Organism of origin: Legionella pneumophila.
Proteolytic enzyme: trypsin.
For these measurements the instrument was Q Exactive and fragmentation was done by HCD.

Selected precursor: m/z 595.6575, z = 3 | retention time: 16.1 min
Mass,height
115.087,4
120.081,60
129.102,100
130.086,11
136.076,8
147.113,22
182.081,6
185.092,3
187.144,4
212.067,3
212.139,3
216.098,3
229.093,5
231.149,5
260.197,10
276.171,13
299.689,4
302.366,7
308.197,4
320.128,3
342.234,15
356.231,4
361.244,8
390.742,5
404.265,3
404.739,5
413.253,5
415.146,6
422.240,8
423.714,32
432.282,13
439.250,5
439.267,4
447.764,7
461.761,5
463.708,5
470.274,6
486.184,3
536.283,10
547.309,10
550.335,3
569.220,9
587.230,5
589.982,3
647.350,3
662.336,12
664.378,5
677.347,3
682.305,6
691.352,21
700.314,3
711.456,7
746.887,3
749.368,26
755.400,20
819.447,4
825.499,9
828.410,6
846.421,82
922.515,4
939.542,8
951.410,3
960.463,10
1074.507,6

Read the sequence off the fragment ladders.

Precursor at m/z 595.6575 and 3+, hence neutral mass 1783.951 Da.

y series, C-terminal residue first, counted from water plus a proton (19.018):
y1 147.113: +128.095 = K
y2 260.197: +113.084 = L/I
y3 361.244: +101.047 = T
y4 432.282: +71.038 = A
y5 547.309: +115.027 = D
y6 662.336: +115.027 = D
y7 749.368: +87.032 = S
y8 846.421: +97.053 = P
y9 960.463: +114.042 = N
y10 1074.507: +114.044 = N
The whole peptide (MH+) lies 710.45 above the last y ion, matching residues left unassigned

Stepping through the b ions from the N-terminus, beginning from a proton (1.007):
b2 276.171: +275.164 = perhaps F + K (order unknown)
b3 404.265: +128.094 = K
b(n) 711.456: +307.191 = residues left unassigned
b(n) 825.499: +114.043 = N
b(n) 939.542: +114.043 = N

From these steps alone: <275.164>K<307.191>NNPSDDATLK. Any L could be I.

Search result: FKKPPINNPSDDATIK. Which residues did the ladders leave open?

- FK: calculated 275.163, observed 275.164
- PPI: calculated 307.190, observed 307.191
Total: 1783.947 Da calculated, 1783.951 Da from the precursor.

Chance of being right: 0.99
Peak identities: 120.081 is imm(F) | 129.102 is y1-H2O | 130.086 is y1-NH3 | 147.113 is y1 | 185.092 is internal PS | 229.093 is internal NN | 260.197 is y2 | 276.171 is b2 | 299.689 is b5++ | 308.197 is internal PPI | 356.231 is b6++ | 361.244 is y3 | 404.265 is b3 | 404.739 is b7-NH3++ | 413.253 is b7++ | 415.146 is internal PSDD | 422.240 is internal PPIN | 423.714 is y8++ | 432.282 is y4 | 461.761 is b8-NH3++ | 470.274 is b8++ | 486.184 is internal PSDDA | 536.283 is internal PPINN | 547.309 is y5 | 587.230 is internal PSDDAT | 589.982 is prec-NH3+++ | 662.336 is y6 | 677.347 is b12++ | 691.352 is y13++ | 711.456 is b6 | 746.887 is y14-NH3++ | 749.368 is y7 | 755.400 is y14++ | 819.447 is y15++ | 825.499 is b7 | 828.410 is y8-H2O | 846.421 is y8 | 922.515 is b8-NH3 | 939.542 is b8 | 960.463 is y9 | 1074.507 is y10